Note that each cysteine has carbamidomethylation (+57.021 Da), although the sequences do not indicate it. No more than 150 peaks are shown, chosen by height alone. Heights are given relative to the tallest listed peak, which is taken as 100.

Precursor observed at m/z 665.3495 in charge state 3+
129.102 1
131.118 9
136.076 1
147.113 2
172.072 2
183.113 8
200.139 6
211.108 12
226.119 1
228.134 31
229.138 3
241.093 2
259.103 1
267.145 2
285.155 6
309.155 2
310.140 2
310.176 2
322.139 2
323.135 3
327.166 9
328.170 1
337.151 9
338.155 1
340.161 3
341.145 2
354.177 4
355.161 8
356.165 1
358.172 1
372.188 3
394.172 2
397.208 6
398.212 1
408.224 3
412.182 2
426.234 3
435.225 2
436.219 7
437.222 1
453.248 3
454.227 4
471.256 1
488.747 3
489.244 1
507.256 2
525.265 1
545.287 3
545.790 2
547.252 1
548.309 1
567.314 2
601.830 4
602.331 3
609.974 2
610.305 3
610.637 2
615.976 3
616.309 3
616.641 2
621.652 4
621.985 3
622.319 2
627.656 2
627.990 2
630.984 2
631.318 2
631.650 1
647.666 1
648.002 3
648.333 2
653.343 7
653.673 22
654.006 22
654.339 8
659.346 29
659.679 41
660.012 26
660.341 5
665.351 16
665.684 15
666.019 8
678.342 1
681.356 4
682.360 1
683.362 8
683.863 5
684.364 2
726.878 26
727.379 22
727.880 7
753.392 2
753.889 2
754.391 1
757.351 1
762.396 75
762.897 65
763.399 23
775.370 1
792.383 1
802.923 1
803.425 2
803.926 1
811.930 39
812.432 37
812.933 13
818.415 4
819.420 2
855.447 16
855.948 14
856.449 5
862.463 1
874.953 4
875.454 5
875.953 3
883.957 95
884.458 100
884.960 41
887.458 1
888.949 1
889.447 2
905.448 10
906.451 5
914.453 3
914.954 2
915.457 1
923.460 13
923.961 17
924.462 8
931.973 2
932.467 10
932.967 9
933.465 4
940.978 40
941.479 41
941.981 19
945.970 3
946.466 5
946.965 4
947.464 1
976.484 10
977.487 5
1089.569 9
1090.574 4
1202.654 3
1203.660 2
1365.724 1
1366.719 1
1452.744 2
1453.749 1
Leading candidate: LNGSVASYILASHNGISYK (high)
Modifications: none | Precursor error: -0.1 ppm | Bonds covered: 17 of 18 | Residues whose order the peaks leave open: G15-I16
Ions assigned:
147.11 → y_1 +K
310.18 → y_2 +Y
397.21 → y_3 +S
567.31 → y_5 +GI
681.36 → y_6 +N
818.42 → y_7 +H
905.45 → y_8 +S
976.48 → y_9 +A
488.75 → y_9^2
1089.57 → y_10 +L
545.29 → y_10^2
1202.65 → y_11 +I
601.83 → y_11^2
1365.72 → y_12 +Y
683.36 → y_12^2
1452.74 → y_13 +S
726.88 → y_13^2
762.40 → y_14^2 +A
811.93 → y_15^2 +V
855.45 → y_16^2 +S
883.96 → y_17^2 +G
940.98 → y_18^2 +N
627.66 → y_18^3
228.13 → b_2 +LN
285.16 → b_3 +G
372.19 → b_4 +S
471.26 → b_5 +V
792.38 → b_8 +ASY
129.10 → y_1-H2O
753.39 → y_14-H2O^2
802.92 → y_15-H2O^2
803.43 → y_15-NH3^2
874.95 → y_17-H2O^2
931.97 → y_18-H2O^2
932.47 → y_18-NH3^2
211.11 → b_2-NH3
267.15 → b_3-H2O
354.18 → b_4-H2O
355.16 → b_4-NH3
453.25 → b_5-H2O
454.23 → b_5-NH3
525.27 → b_6-NH3
775.37 → b_8-NH3
887.46 → b_9-H2O
200.14 → a_2
659.35 → prec-H2O^3
659.68 → prec-NH3^3
665.35 → prec^3
172.07 → int NG
241.09 → int NGS-H2O
259.10 → int NGS
322.14 → int ASY
358.17 → int NGSV
435.23 → int ASYI
136.08 → Imm-Y
229.14 → b_2 M+1
356.17 → b_4-NH3 M+1
398.21 → y_3 M+1
489.24 → y_9^2 M+1
545.79 → y_10^2 M+1
602.33 → y_11^2 M+1
627.99 → y_18^3 M+1
660.01 → prec-NH3^3 M+1
660.34 → prec-NH3^3 M+2
665.68 → prec^3 M+1
666.02 → prec^3 M+2
682.36 → y_6 M+1
683.86 → y_12^2 M+1
684.36 → y_12^2 M+2
727.38 → y_13^2 M+1
727.88 → y_13^2 M+2
753.89 → y_14-H2O^2 M+1
754.39 → y_14-H2O^2 M+2
762.90 → y_14^2 M+1
763.40 → y_14^2 M+2
803.93 → y_15-NH3^2 M+1
812.43 → y_15^2 M+1
812.93 → y_15^2 M+2
819.42 → y_7 M+1
855.95 → y_16^2 M+1
856.45 → y_16^2 M+2
875.45 → y_17-H2O^2 M+1
875.95 → y_17-H2O^2 M+2
884.46 → y_17^2 M+1
884.96 → y_17^2 M+2
906.45 → y_8 M+1
932.97 → y_18-NH3^2 M+1
933.47 → y_18-NH3^2 M+2
941.48 → y_18^2 M+1
941.98 → y_18^2 M+2
977.49 → y_9 M+1
1090.57 → y_10 M+1
1203.66 → y_11 M+1
1366.72 → y_12 M+1
1453.75 → y_13 M+1

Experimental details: The sample: run type: standard. Frag. method: HCD. Source: synthetic peptides.